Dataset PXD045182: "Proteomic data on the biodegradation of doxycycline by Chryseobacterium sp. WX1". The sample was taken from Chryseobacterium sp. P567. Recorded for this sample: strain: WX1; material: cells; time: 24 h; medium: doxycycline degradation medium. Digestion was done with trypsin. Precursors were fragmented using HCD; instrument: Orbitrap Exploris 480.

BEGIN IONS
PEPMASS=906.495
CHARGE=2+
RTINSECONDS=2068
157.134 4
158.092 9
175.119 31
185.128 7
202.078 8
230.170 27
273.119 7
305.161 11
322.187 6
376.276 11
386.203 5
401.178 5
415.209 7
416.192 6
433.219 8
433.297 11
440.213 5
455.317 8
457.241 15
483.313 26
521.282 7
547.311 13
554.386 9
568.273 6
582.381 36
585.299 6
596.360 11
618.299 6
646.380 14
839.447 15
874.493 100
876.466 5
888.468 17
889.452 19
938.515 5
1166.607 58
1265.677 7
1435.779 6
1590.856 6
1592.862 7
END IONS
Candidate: (+229.16)-M(+15.99)GLVPMVNEYGK(+229.16) (0.99)
Molecular formula: C75[13C]8H136N16[15N]2O22S2
Share of listed intensity explained: 60%
Cleavages seen: 8 of 11
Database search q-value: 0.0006
Order not fixed by the main ion series: G2-L3, P5-M6, N8-E9
Ion assignments: precursor-64^2+ 874.49 | y8 1166.61 | b4-64 582.38 | cleaved tag 230.17 | b3-64 483.31 | y5 839.45 | b4 646.38 | b3 547.31 | y1 376.28 | y3 596.36 | y2 433.30 | y9 1265.68 | y11 1435.78 | y6 938.52